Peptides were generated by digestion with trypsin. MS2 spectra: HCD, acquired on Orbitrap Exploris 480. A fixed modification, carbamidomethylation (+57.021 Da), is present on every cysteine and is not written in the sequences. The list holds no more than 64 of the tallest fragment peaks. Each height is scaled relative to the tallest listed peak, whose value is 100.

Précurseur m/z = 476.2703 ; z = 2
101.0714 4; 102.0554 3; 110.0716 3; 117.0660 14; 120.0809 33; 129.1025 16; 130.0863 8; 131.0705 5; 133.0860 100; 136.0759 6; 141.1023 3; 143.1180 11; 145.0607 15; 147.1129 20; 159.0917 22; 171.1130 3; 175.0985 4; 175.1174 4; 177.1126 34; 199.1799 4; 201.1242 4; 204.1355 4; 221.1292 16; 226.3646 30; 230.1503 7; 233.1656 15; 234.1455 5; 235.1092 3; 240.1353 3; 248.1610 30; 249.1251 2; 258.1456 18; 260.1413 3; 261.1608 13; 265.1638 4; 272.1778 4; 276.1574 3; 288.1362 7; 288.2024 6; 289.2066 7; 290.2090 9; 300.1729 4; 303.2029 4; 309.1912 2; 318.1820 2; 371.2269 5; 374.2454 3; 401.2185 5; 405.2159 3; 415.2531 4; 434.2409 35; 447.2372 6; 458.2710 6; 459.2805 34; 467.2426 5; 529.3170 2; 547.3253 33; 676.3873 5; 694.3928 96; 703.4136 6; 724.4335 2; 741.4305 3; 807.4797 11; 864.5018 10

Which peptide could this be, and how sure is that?
SGIFLWTK
Confidence: 99%

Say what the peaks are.
a2 (117.0660) | immonium F (120.0809) | y1-H2O (129.1025) | y1-NH3 (130.0863) | int. GI-CO (143.1180) | b2 (145.0607) | y1 (147.1129) | immonium W (159.0917) | int. GI (171.1130) | a3 (230.1503) | int. IF-CO (233.1656) | b3-H2O (240.1353) | y2 (248.1610) | b3 (258.1456) | int. WT-CO (260.1413) | int. IF (261.1608) | y4-H2O^2 (265.1638) | int. LW-CO (272.1778) | int. WT (288.1362) | int. LW (300.1729) | int. GIF (318.1820) | int. IFL (374.2454) | int. LWT (401.2185) | b4 (405.2159) | y3 (434.2409) | int. FLW (447.2372) | y4-H2O (529.3170) | y4 (547.3253) | y5-H2O (676.3873) | y5 (694.3928) | y6 (807.4797) | y7 (864.5018)

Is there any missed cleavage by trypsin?
No, none.

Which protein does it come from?
DENN domain-containing protein 4C (DENND4C, Q5VZ89), residues 876 to 883.

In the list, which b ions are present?
b2, b3 and b4.

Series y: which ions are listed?
y1, y2, y3, y4, y5, y6 and y7.